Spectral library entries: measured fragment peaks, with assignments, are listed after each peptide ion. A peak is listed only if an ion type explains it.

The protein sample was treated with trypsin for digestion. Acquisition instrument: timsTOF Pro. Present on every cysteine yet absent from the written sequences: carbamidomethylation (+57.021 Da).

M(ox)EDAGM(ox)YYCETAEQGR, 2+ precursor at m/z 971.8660
277.084|2 b2
360.199|4 y3
392.113|5 b3
463.144|5 b4
489.235|3 y4
520.171|3 b5
560.277|10 y5
661.326|7 y6
667.208|5 b6
776.310|2 y13++
790.366|4 y7
812.251|1 b7-H2O
830.267|5 b7
950.396|11 y8
975.308|1 b8-H2O
993.323|2 b8
1113.460|8 y9
1153.375|1 b9
1276.513|2 y10
1942.720|100 p
Assignment confidence: secure

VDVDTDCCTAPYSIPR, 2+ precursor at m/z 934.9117
272.170|10 y2
385.255|5 y3
429.196|13 b4
472.289|8 y4
530.245|6 b5
627.259|5 b6-H2O
635.352|5 y5
645.269|6 b6
732.400|100 y6
803.442|22 y7
805.303|5 b7
904.486|17 y8
1064.515|7 y9
1066.378|3 b9
1109.417|3 a10
1119.400|4 b10-H2O
1137.413|17 b10
1224.553|4 y10
1339.572|6 y11
1555.660|6 y13
1654.720|12 y14
1868.813|54 p
Assignment confidence: secure

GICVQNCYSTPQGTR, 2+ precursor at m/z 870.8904
331.141|31 b3
333.187|8 y3
388.164|8 int(CVQ)
402.217|6 a4
430.210|5 b4
461.246|6 y4
502.204|8 int(CVQN)
530.273|4 a5
541.266|5 y5-NH3
558.269|8 b5
558.297|100 y5
655.283|18 b6-NH3
659.345|26 y6
672.311|9 b6
746.378|51 y7
909.440|41 y8
978.372|6 b8-NH3
995.397|14 b8
1069.472|35 y9
1166.487|5 y10-NH3
1183.511|48 y10
1293.558|7 y11-H2O
1311.571|37 y11
1410.630|11 y12
1552.645|15 y13-H2O
1570.669|36 y13
1740.768|26 p
Assignment confidence: secure

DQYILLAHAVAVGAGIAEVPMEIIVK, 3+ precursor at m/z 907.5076
358.144|7 int(PME)
407.155|11 b3
471.224|10 int(PMEI)
472.346|4 y4
520.238|9 b4
584.313|8 int(PMEII)
598.324|20 b11++
647.857|18 b12++
683.381|8 int(PMEIIV)
829.482|100 y7
832.457|4 b17++
928.552|21 y8
1025.541|9 b9
1057.597|37 y9
1124.604|7 b10
1128.629|47 y10
1195.644|53 b11
1266.719|4 a12
1294.708|29 b12
1298.728|6 y12
1351.732|33 b13
1422.771|16 b14
1479.792|39 b15
1592.870|10 b16
2477.417|5 y24
Assignment confidence: secure

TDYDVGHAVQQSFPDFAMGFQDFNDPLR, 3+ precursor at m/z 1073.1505
385.253|21 y3
431.193|15 int(PDFA)
500.280|14 y4
614.325|17 y5
642.285|47 b12-H2O++
670.314|24 y11++
715.817|13 b13-H2O++
761.394|27 y6
876.417|40 y7
939.917|21 b17++
958.427|32 b9
1004.479|27 y8
1151.552|19 y9
1208.566|78 y10
1284.559|24 b12-NH3
1301.571|49 b12
1339.596|21 y11
1410.640|12 y12
1431.631|40 b13-NH3
1448.641|30 b13
1557.713|32 y13
1769.793|100 y15
1789.784|13 b16-H2O
1807.792|18 b16
1860.805|16 b17-H2O
2009.864|33 b18
2066.878|38 b19
2131.967|18 y18
2213.948|17 b20
3217.424|74 p
Assignment confidence: secure